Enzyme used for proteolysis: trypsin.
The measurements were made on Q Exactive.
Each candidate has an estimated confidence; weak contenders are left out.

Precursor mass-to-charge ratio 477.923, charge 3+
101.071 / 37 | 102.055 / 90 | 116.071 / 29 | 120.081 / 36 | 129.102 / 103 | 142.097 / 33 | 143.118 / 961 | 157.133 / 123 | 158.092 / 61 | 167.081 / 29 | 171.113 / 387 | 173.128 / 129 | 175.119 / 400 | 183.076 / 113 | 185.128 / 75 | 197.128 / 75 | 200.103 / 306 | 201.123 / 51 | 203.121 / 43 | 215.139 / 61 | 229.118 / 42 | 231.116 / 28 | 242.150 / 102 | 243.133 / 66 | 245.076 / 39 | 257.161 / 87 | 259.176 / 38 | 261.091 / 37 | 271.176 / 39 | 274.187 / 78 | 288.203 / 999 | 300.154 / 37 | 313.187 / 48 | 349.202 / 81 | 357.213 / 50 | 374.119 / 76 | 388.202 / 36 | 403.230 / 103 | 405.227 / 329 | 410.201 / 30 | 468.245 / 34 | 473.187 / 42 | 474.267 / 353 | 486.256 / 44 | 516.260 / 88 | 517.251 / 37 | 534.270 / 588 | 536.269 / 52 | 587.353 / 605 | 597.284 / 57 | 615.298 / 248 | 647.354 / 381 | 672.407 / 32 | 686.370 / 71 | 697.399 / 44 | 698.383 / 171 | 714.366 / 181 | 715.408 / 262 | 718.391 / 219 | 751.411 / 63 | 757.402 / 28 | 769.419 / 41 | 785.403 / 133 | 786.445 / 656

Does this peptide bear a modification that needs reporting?
None to report.

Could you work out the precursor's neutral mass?
Computed: 1430.747 Da. Method: (m/z − 1.00728) × 3.

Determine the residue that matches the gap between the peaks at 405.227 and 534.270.
The gap amounts to 129.043; the matching residue is glutamate (E) at residue mass 129.043.

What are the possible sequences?
KLDEEVALEMVR [0.99]

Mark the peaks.
- 102.055: Imm-E
- 158.092: y(1)-17
- 175.119: y(1)
- 257.161: y(2)-17
- 274.187: y(2)
- 300.154: int(EVA)
- 357.213: b(3)
- 374.119: int(DEE)
- 388.202: y(3)-17
- 405.227: y(3)
- 468.245: b(4)-18
- 473.187: int(DEEV)
- 486.256: b(4)
- 516.260: y(4)-18
- 534.270: y(4)
- 597.284: b(5)-18
- 615.298: b(5)
- 647.354: y(5)
- 686.370: a(6)
- 714.366: b(6)
- 718.391: y(6)
- 785.403: b(7)

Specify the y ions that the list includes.
y1, y2, y3, y4, y5 and y6.

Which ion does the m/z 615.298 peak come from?
m/z 615.298 is identified as b(5), representing the first 5 residues (KLDEE), charge 1+.

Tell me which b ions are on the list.
b3, b4, b5, b6 and b7.